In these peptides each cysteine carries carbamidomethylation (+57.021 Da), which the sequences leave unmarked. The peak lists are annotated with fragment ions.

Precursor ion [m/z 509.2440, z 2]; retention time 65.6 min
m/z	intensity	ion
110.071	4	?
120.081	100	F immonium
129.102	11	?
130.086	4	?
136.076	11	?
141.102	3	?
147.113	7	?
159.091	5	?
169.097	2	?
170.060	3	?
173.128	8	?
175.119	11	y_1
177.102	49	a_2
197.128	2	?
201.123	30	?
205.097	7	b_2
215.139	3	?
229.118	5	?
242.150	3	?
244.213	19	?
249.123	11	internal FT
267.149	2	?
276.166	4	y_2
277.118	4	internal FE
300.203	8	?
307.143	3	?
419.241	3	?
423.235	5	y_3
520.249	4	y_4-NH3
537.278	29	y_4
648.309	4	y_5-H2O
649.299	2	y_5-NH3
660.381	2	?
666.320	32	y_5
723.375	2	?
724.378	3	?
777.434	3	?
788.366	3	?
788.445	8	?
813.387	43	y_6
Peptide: GFFENFTR (confidence 99%)
Share of listed intensity explained: 66%
Backbone bonds with an ion: 6 of 7
Protein: 1-phosphatidylinositol 4-kinase (EHI_148700, C4LT40)
Residues: 1311-1318
Protein's organism: Entamoeba histolytica
Stretches of unproven order: G1-F2

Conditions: Source species: Entamoeba histolytica HM-1:IMSS. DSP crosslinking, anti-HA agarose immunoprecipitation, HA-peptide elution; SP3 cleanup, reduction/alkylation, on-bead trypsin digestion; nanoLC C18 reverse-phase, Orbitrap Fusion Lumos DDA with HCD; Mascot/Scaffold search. Recorded for this sample: strain: HM-1:IMSS; material: trophozoites; genotype: empty vector (pEhEx-HA mock); treatment: DSP crosslinking; medium: BIS medium; extract: anti-HA co-immunoprecipitation eluate. The protein sample was treated with trypsin for digestion. The instrument was Orbitrap Fusion Lumos.